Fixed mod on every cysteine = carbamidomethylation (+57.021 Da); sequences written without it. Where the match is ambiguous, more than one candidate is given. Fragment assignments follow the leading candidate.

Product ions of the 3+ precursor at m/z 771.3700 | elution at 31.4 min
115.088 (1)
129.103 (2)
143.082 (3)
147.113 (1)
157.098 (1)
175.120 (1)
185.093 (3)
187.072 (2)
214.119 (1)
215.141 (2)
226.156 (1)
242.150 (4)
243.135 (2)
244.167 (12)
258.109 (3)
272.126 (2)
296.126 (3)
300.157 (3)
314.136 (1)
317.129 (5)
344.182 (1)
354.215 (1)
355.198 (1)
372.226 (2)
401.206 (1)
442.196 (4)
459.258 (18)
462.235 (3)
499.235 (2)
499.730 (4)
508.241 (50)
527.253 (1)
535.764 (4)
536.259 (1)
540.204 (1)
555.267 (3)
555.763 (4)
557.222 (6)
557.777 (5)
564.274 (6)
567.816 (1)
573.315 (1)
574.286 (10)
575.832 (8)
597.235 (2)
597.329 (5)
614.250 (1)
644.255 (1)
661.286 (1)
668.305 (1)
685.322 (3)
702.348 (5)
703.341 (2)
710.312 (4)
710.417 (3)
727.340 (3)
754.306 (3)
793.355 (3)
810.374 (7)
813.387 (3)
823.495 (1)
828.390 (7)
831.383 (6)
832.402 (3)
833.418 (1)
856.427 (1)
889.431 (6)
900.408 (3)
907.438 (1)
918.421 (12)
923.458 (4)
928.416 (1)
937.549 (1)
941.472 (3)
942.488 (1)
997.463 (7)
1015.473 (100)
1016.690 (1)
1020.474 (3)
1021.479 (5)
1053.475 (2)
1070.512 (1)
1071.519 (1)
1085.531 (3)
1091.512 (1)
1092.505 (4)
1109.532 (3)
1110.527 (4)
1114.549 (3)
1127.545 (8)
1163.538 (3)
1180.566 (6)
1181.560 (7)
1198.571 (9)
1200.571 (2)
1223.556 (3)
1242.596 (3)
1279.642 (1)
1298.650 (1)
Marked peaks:
- 147.113: y1
- 244.167: y2
- 372.226: y3
- 459.258: y4
- 574.286: y5
- 702.348: y6
- 831.383: y7
- 918.421: y8
- 1015.473: y9
- 508.241: y9^2
- 1114.549: y10
- 557.777: y10^2
- 1242.596: y12
- 1085.531: y21^2
- 143.082: b2
- 272.126: b3
- 614.250: b7
- 727.340: b8
- 828.390: b9
- 941.472: b10
- 1070.512: b11
- 1127.545: b12
- 1198.571: b13
- 129.103: y1-H2O
- 226.156: y2-H2O
- 354.215: y3-H2O
- 355.198: y3-NH3
- 685.322: y6-NH3
- 813.387: y7-H2O
- 900.408: y8-H2O
- 997.463: y9-H2O
- 499.235: y9-H2O^2
- 499.730: y9-NH3^2
- 540.204: b6-NH3
- 597.235: b7-NH3
- 710.312: b8-NH3
- 810.374: b9-H2O
- 923.458: b10-H2O
- 1109.532: b12-H2O
- 1180.566: b13-H2O
- 1181.560: b13-NH3
- 1279.642: b14-H2O
- 115.088: a2
- 157.098: internal PS-CO
- 185.093: internal PS
- 187.072: internal EG
- 215.141: internal LT
- 243.135: internal LE
- 258.109: internal EQ
- 296.126: internal PSE-H2O
- 300.157: internal LEG
- 314.136: internal PSE
- 344.182: internal TLE
- 401.206: internal TLEG
- 442.196: internal PSEQ
- 557.222: internal PSEQD
- 644.255: internal PSEQDS
- 1071.519: b11 isotope
Peptide: AAENGNGLTLEGAVPSEQDSQPK
P(correct): 90%
PTMs: none
Formula: C95H154N28O39
Matched intensity: 77%
Cleavages seen: 18 of 22
From protein: LIM/homeobox protein Lhx6 (LHX6, Q9UPM6)
Position in protein: 195-217
Protein's organism: Homo sapiens

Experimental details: Sampled organism(s): Homo sapiens. Enzyme: trypsin. For these spectra the fragmentation method was HCD.